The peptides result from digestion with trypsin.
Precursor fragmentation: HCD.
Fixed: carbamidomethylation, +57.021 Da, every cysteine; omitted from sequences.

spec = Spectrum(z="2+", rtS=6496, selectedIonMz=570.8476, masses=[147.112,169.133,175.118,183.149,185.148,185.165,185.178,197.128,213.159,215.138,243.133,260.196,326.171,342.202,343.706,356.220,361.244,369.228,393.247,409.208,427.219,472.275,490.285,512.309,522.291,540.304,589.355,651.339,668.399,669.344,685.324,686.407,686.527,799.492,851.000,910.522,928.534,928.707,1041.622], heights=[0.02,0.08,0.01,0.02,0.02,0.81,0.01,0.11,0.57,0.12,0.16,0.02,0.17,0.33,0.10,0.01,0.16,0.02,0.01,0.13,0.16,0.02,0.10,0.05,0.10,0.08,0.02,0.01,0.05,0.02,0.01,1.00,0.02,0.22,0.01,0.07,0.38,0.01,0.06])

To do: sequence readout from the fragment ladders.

The precursor m/z of 570.8476 at charge 2+ translates to a neutral mass of 1139.681 Da.

The y series goes from the C-terminus, and its starting value is water plus a proton (19.018):
y1 147.112: +128.094 = K
y2 260.196: +113.084 = L/I
y3 361.244: +101.048 = T
y4 490.285: +129.041 = E
y5 589.355: +99.070 = V
y6 686.407: +97.052 = P
y7 799.492: +113.085 = L/I
y8 928.534: +129.042 = E
y9 1041.622: +113.088 = L/I
From: last y ion; to: whole peptide (MH+); difference: 99.07 = V

The b series goes from the N-terminus, and its starting value is a proton (1.007):
b2 213.159: +212.152 = a gap that could be L/I + V
b3 342.202: +129.043 = E

The match is the peptide VLEIPVETLK. Its calculated mass is 1139.680 Da. The steps do not tell L from I, so the letters chosen there are not shown by the ladders.

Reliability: 0.99
Assignments:
686.407 → y6
185.165 → a2
213.159 → b2
928.534 → y8
342.202 → b3
799.492 → y7
326.171 → internal PVE
243.133 → internal LE
427.219 → internal PVET
361.244 → y3
215.138 → internal TL
197.128 → internal PV
490.285 → y4
343.706 → y6²⁺
540.304 → internal PVETL
169.133 → internal PV-CO
910.522 → y8-H2O
1041.622 → y9
512.309 → y9-H2O²⁺
668.399 → y6-H2O
147.112 → y1
589.355 → y5
472.275 → y4-H2O
260.196 → y2
356.220 → internal LEI